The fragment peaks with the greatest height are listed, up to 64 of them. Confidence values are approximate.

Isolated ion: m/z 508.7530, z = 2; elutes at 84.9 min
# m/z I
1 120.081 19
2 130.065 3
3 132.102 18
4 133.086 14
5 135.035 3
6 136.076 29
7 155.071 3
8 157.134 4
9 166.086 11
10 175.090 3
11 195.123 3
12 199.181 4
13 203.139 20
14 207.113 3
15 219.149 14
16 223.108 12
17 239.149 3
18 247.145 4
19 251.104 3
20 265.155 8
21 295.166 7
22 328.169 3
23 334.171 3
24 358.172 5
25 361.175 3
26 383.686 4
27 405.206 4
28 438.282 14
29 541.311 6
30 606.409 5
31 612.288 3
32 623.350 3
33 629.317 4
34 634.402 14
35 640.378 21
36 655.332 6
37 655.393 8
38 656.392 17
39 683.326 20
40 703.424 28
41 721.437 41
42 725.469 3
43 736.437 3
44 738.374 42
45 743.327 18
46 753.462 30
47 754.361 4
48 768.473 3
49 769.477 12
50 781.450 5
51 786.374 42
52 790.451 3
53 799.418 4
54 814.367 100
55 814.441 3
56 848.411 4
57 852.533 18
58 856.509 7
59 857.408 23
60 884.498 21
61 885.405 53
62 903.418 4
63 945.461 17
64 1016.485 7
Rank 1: APDRGWMAL
Estimated confidence: 99%
PTMs: none | Chemical formula: C45H69N13O12S | Theoretical neutral mass: 1015.4909 Da | Intensity explained: 39% | Bond coverage: 5 of 8 | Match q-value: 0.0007 | Source protein: GPI-anchor transamidase component GPAA1 (GPAA1, O43292) | Species: Homo sapiens | Observed mass: 1015.491 Da | Order not shown by the fragments: D3-W6
Peak identities:
mz,ion
132.102,y1
203.139,y2
848.411,y7
945.461,y8
683.326,b6
814.367,b7
885.405,b8
655.332,a6
786.374,a7
857.408,a8
612.288,int(PDRGW)
743.327,int(PDRGWM)

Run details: Biological source: Homo sapiens. Sample details: material: primary tumor tissue (colon); clinical group: colorectal adenocarcinoma; extract: HLA class I peptides (W6/32 immunoprecipitation). Protease treatment was omitted before the peptides were measured. The measurements were made on Orbitrap Ascend.